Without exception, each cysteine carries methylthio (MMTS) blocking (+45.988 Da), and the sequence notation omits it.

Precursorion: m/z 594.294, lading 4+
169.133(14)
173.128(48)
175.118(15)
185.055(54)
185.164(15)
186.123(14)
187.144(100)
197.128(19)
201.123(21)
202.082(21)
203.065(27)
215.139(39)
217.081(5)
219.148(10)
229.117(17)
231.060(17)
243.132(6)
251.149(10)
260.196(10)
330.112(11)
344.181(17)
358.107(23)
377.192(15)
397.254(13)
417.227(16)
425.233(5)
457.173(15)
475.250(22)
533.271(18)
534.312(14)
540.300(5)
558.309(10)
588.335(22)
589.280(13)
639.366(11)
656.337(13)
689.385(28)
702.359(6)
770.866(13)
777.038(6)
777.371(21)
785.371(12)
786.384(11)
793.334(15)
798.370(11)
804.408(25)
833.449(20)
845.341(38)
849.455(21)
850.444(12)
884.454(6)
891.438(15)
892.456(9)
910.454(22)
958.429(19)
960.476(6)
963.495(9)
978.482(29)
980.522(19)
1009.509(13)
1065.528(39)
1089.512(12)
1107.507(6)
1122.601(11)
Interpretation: DDPAAHITLEFVSESDIHHLK
Assignment confidence: high
Runners-up: -
Matched intensity: 16%; Bond coverage: 8 of 20; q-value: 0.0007; From protein: Ubiquitin-conjugating enzyme E2 1 (UBC1, P21734)
Interpreted peaks: {"y(2)+": 260.196, "y(3)+": 397.254, "y(4)+": 534.312, "y(7)+": 849.455, "y(7)++": 425.233, "y(9)+": 1065.528, "y(9)++": 533.271, "y(11)++": 656.337, "y(15)++": 884.454, "b(2)+": 231.060, "y(8)-H2O+": 960.476, "a(2)+": 203.065}

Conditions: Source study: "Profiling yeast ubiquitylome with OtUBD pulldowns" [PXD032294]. The sample was taken from Saccharomyces cerevisiae. Conditions of this sample: material: whole cell lysate, affinity pulldown eluate; medium: YPD; time: mid-exponential phase. Cleavage enzyme: trypsin. For these measurements the instrument was Q Exactive.